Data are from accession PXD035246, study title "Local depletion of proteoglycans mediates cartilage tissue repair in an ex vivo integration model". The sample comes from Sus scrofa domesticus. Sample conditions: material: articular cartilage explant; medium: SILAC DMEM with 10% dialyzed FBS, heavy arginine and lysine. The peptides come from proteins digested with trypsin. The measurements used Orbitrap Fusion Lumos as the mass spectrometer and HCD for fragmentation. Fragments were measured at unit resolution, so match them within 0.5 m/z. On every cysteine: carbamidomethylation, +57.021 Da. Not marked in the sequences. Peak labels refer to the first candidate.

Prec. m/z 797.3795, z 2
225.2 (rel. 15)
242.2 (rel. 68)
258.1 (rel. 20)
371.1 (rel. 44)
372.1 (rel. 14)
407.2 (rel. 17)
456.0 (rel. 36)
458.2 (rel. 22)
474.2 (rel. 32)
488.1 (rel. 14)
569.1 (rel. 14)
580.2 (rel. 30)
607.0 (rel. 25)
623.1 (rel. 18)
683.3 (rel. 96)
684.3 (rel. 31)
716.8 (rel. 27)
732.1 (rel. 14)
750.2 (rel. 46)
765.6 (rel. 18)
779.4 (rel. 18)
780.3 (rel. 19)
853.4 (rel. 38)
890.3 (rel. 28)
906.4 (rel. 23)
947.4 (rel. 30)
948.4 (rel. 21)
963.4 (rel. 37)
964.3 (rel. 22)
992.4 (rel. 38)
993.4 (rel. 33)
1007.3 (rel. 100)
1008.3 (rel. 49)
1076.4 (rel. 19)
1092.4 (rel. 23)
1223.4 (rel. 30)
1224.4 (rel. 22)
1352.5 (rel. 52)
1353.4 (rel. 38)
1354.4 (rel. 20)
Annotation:
225.2: b2-NH3
242.2: b2
258.1: y2-H2O
371.1: b3
372.1: b3 isotope
474.2: a4
623.1: y5
906.4: y8
963.4: y9
964.3: y9 isotope
1092.4: y10
1223.4: y11
1224.4: y11 isotope
1352.5: y12
1353.4: y12 isotope
Possible identities: {"LQEMEGPSVSIM(ox)EK": "65%", "LQEM(ox)EGPSVSIMEK": "20%"}
The peaks do not settle the modification site.
Observed mass: 1592.744 Da